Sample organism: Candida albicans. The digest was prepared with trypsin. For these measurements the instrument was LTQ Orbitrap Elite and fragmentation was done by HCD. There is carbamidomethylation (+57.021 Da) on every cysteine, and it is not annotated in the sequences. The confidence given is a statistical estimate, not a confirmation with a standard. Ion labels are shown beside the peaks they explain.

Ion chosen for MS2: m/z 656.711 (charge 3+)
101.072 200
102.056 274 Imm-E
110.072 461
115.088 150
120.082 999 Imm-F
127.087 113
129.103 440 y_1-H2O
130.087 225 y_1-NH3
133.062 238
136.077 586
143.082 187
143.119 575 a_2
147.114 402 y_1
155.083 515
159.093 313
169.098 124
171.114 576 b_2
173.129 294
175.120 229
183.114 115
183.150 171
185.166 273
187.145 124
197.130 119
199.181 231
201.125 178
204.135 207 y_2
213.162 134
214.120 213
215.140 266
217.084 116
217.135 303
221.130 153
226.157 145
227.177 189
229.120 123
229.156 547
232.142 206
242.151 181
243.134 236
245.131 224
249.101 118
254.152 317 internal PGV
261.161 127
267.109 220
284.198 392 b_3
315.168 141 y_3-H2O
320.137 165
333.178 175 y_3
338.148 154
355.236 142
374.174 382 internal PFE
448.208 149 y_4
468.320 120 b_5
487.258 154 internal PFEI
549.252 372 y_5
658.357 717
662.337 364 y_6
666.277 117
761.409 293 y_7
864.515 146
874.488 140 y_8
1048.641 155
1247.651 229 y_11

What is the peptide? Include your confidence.
AVLLAPGVPFEIVLTDEGK
How sure: very strong

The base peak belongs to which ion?
The peak at m/z 120.082 is Imm-F: the immonium ion of phenylalanine.